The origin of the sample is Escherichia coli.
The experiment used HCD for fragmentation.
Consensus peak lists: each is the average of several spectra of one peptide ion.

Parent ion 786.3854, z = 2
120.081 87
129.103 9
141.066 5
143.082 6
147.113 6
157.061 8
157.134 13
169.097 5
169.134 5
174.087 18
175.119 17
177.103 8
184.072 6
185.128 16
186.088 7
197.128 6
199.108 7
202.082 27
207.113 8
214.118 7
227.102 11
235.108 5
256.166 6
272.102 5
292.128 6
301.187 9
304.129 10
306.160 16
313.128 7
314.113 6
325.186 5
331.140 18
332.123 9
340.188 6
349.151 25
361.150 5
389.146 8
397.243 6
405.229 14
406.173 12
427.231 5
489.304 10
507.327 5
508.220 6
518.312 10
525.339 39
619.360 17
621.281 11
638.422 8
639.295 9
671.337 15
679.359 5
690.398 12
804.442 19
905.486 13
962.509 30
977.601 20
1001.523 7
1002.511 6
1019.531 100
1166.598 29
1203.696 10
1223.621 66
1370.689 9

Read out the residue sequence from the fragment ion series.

The precursor's neutral mass is 1570.756 Da, given m/z 786.3854 and charge 2+.

With water plus a proton (19.018) as the starting point, the y ladder from the C-terminus reads:
y1 175.119: +156.101 = R
y2 306.160: +131.041 = M
y3 405.229: +99.069 = V
y4 518.312: +113.083 = L/I
y5 619.360: +101.048 = T
y6 690.398: +71.038 = A
y7 804.442: +114.044 = N
y8 905.486: +101.044 = T
y9 962.509: +57.023 = G
y10 1019.531: +57.022 = G
y11 1166.598: +147.067 = F
y12 1223.621: +57.023 = G
y13 1370.689: +147.068 = F
Difference between MH+ and the last y ion: 201.07 = a gap that may be N + S (this step gives no order)

The b ions, taken from the N-terminus, build up from a proton (1.007):
b2 202.082: +201.075 = a gap that may be N + S (this step gives no order)
b3 349.151: +147.069 = F
b4 406.173: +57.022 = G

Reading, N- to C-terminus: [201.075 Da]FGFGGTNATLVMR (unresolved stretches are given as masses). Leu and Ile weigh the same, so both are written L.

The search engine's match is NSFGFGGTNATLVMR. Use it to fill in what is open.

NS accounts for the 201.075 gap (calc. 201.075).
Peptide mass: 1570.756 Da (calculated).

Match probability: 99%
Fragment matches:
y1	175.119
y2	306.160
y3	405.229
y4	518.312
y5	619.360
y6	690.398
y7	804.442
y8	905.486
y9	962.509
y10	1019.531
y11	1166.598
y12	1223.621
y13	1370.689
b2	202.082
b3	349.151
b4	406.173
y10-H2O	1001.523
y10-NH3	1002.511
b2-H2O	184.072
b3-H2O	331.140
b3-NH3	332.123
b4-NH3	389.146
a2	174.087
NA internal	186.088
SF-CO internal	207.113
SF internal	235.108
SFG internal	292.128
imm F	120.081